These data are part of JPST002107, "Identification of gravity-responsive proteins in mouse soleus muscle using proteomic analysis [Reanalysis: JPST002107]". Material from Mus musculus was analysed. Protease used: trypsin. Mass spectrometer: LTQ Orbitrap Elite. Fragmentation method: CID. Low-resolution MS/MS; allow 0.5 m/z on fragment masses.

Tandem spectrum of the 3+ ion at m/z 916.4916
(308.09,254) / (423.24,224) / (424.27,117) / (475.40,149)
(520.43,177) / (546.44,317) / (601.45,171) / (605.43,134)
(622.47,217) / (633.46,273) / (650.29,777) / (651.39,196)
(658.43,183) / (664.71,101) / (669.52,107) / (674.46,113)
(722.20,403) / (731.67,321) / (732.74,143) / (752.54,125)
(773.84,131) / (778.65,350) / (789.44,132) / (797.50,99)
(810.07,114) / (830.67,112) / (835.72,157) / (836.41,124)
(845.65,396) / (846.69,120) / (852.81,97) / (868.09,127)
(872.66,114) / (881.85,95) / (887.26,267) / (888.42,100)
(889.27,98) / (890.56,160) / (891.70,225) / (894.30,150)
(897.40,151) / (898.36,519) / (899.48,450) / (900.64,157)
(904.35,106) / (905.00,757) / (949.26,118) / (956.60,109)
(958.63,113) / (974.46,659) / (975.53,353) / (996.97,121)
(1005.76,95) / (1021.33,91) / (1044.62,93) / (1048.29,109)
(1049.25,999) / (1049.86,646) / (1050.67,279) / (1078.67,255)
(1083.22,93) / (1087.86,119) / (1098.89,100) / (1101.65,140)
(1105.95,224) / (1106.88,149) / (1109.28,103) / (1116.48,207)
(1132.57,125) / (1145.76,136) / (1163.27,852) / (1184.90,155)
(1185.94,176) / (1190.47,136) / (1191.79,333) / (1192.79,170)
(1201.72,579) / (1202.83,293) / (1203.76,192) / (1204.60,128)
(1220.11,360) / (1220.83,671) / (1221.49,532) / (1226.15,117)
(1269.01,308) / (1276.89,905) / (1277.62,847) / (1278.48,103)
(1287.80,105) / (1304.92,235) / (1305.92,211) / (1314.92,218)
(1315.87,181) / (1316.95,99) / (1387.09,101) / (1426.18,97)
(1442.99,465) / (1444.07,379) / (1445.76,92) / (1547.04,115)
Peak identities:
475.40  y4
546.44  y5 +A
674.46  y6 +K
731.67  y7 +G
835.72  y16++
949.26  y18++ +NL
1049.86  y20++ +SN
1163.27  y22++ +NI
1220.83  y23++ +D
1277.62  y24++ +L
423.24  b4
650.29  b6 +NI
1078.67  b10
1191.79  b11 +L
1304.92  b12 +I
773.84  b15++ +GAI
830.67  b16++ +N
887.26  b17++ +I
1101.65  b21++
958.63  y9-NH3
633.46  b6-NH3 or y18+++
651.39  b6 13C
732.74  y7 13C
1192.79  b11 13C
1305.92  b12 13C
Candidate sequences:
- GHLDNISNNLLIGAINIEN[Deamidated]GKANSVR (25%)
- GHLDNISNNLLIGAINIENGKANSVR as its M+1 isotope (15%)
- GHLDNISNNLLIGAIN[Deamidated]IENGKANSVR (10%)
- GHLDNISNN[Deamidated]LLIGAINIENGKANSVR (10%)